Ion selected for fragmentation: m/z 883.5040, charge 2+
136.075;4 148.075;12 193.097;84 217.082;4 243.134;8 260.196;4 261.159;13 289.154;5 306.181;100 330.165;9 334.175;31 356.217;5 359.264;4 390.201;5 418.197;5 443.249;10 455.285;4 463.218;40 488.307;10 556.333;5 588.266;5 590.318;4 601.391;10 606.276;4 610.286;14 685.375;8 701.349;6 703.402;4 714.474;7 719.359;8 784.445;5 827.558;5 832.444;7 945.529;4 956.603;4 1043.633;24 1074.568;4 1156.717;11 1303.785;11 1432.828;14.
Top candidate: (+57.02)-YLEFISEIIIEVLK (confidence 75%); or something else (confidence 25%)
Fragment matches:
- 136.075: imm. Y
- 193.097: a_1+
- 217.082: internal SE
- 243.134: internal LE
- 260.196: y_2+
- 261.159: internal FI
- 306.181: a_2+
- 330.165: internal ISE
- 334.175: b_2+
- 356.217: internal EII
- 359.264: y_3+
- 390.201: internal LEF
- 443.249: internal ISEI
- 455.285: internal IIEV
- 463.218: b_3+
- 488.307: y_4+
- 601.391: y_5+
- 610.286: b_4+
- 714.474: y_6+
- 827.558: y_7+
- 956.603: y_8+
- 1043.633: y_9+
- 1156.717: y_10+
- 1303.785: y_11+
- 1432.828: y_12+

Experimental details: The biological material was derived from Mus musculus. Experimental condition: material: soleus muscle fiber sarcoplasm, laser-microdissected; extract: tryptic digest. Proteins were cut into peptides with trypsin. The instrument used was Q Exactive.